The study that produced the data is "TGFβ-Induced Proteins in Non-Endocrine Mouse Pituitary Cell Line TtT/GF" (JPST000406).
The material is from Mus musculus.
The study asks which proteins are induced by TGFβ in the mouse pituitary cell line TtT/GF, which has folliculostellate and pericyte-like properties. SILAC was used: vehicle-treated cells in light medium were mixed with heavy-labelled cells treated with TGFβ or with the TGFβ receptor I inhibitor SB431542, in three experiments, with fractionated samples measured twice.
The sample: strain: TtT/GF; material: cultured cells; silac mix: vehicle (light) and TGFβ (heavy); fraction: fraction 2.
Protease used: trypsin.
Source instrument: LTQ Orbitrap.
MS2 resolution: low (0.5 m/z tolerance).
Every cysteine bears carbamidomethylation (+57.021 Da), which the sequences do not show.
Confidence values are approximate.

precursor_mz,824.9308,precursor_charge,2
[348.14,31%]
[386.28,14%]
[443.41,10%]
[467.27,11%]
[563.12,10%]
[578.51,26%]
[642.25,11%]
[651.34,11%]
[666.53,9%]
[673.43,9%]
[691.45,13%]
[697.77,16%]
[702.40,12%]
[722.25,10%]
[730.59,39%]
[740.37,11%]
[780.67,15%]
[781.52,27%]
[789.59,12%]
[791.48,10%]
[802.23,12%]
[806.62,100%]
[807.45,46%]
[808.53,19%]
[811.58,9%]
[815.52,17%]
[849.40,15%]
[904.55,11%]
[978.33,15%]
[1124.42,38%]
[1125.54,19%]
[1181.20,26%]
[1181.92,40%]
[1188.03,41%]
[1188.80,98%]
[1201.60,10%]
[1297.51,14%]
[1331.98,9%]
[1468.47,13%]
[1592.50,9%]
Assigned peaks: 578.51 is y5 | 691.45 is y6 | 806.62 is y7 | 1188.80 is y11 | 651.34 is y12++ | 348.14 is b3 | 673.43 is y6-H2O | 789.59 is y7-NH3 | 904.55 is y8-NH3 | 443.41 is b4-H2O | 807.45 is y7 13C
Top candidate: MESLPLGDDLPSLQK[Label:13C(6)] [high, 90%]
PTMs: a heavy SILAC label on K15
Formula: C65[13C]6H119N17O25S
Bonds covered: 5 of 14
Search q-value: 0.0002
Protein match: Utrophin (Utrn, E9Q6R7)
Taxon: Mus musculus
Residues the ladder does not order: M1-S3, P5-D8, P11-K15